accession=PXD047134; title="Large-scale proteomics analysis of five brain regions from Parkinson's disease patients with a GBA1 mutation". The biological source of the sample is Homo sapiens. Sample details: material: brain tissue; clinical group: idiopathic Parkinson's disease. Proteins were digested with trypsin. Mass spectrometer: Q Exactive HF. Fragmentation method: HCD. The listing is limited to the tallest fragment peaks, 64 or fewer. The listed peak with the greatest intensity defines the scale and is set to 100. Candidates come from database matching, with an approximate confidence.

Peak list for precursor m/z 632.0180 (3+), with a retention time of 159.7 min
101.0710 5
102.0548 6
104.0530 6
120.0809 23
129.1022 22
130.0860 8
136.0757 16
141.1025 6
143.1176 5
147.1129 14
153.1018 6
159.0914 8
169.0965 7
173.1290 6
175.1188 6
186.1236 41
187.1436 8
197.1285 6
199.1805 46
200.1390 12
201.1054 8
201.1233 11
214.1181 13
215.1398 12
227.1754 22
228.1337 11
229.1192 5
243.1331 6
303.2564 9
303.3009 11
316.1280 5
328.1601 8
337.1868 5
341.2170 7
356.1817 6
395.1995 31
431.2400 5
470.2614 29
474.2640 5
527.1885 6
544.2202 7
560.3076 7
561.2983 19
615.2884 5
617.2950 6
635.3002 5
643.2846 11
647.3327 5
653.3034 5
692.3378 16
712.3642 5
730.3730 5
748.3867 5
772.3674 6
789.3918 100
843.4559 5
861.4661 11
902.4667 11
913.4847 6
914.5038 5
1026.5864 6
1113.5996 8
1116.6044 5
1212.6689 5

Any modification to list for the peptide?
None.

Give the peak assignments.
immonium M	104.0530
y1-H2O	129.1022
y1-NH3	130.0860
immonium Y	136.0757
y1	147.1129
internal SI-CO	173.1290
internal NV-CO	186.1236
internal IT-CO	187.1436
internal IT-H2O	197.1285
a2	199.1805
internal SI	201.1233
internal NV	214.1181
internal IT	215.1398
b2	227.1754
internal NNV	328.1601
y7 2+	395.1995
y4	474.2640
internal PMSNN	544.2202
b5-H2O	560.3076
y5	561.2983
internal PMSNNV	643.2846
b6-H2O	647.3327
y6	692.3378
y7-NH3	772.3674
y7	789.3918
b8-H2O	861.4661
y8	902.4667
y10	1116.6044
y11-NH3	1212.6689

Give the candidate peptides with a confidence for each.
LIYSTSITLLPMSNNVK, probability 99%

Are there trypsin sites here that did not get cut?
None.

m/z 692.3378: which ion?
m/z 692.3378 represents y6, namely the last 6 residues (MSNNVK), charge 1+.